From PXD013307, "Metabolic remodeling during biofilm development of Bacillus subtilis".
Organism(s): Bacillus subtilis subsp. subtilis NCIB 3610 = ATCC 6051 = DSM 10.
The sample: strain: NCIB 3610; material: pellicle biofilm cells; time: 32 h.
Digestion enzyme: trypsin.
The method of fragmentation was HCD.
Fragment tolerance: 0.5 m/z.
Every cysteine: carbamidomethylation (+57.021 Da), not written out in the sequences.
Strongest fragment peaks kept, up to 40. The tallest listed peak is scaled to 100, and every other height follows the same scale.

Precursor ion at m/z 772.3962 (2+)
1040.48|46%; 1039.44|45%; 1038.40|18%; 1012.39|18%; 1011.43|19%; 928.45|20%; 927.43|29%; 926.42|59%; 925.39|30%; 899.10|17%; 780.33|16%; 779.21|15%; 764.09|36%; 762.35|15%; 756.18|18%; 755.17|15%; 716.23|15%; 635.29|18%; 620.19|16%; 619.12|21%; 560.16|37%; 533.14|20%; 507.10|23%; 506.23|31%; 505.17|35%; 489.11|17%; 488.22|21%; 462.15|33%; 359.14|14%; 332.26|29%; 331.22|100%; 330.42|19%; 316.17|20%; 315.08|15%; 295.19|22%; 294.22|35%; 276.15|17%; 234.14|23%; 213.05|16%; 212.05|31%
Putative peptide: RMEAYLYLDLEK
Estimated confidence: very likely, 90%
Next best: none close
PTMs: none | Elemental formula: C70H110N16O21S | Monoisotopic mass: 1542.7752 Da | Share of listed intensity explained: 11% | Bond coverage: 4 of 11 | Protein: 4-deoxy-L-threo-5-hexosulose-uronate ketol-isomerase (kduI, P50843) | Residues: 198-209 | Species: Bacillus subtilis | Precursor neutral mass: 1542.778 Da
Interpreted peaks: 276.15 is y(2), 780.33 is y(6), 488.22 is b(4), 1040.48 is b(8), 762.35 is y(6)-H2O